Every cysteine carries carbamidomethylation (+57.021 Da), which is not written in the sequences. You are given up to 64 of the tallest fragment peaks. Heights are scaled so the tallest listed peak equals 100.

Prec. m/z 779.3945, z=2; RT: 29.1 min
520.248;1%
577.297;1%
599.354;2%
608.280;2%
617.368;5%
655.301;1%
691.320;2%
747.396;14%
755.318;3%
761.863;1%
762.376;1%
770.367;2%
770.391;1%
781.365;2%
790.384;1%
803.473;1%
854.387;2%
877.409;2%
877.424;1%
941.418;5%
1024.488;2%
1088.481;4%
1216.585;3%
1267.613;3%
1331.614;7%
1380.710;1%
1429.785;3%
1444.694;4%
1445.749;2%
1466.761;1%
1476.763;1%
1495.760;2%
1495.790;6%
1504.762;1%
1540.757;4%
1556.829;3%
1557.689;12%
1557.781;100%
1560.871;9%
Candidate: ILDKFSVM(ox)SQAM(ox)R [0.99]
Elemental formula: C66H112N18O21S2
Monoisotopic mass: 1556.7691 Da
Intensity explained: 74%
Bond coverage: 8 of 12
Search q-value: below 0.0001
Measured neutral mass: 1556.774 Da
Order not shown by the fragments: S9-R13
Peak identities:
608.28,y5
755.32,y6
854.39,y7
941.42,y8
1088.48,y9
1216.59,y10
1331.61,y11
1444.69,y12
617.37,b5
803.47,b7
691.32,y6-CH4SO
790.38,y7-CH4SO
877.42,y8-CH4SO
1024.49,y9-CH4SO
1267.61,y11-CH4SO
599.35,b5-H2O
747.40,precursor-CH4SO^2
770.39,precursor-H2O^2
1557.78,precursor

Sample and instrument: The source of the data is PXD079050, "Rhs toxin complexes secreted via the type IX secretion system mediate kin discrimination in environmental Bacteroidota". Sample from Chryseobacterium nematophagum. Recorded for this sample: material: culture supernatant (secreted proteins); time: overnight culture; extract: TCA precipitation. Protease used: trypsin. Measurements were performed with timsTOF HT as the instrument.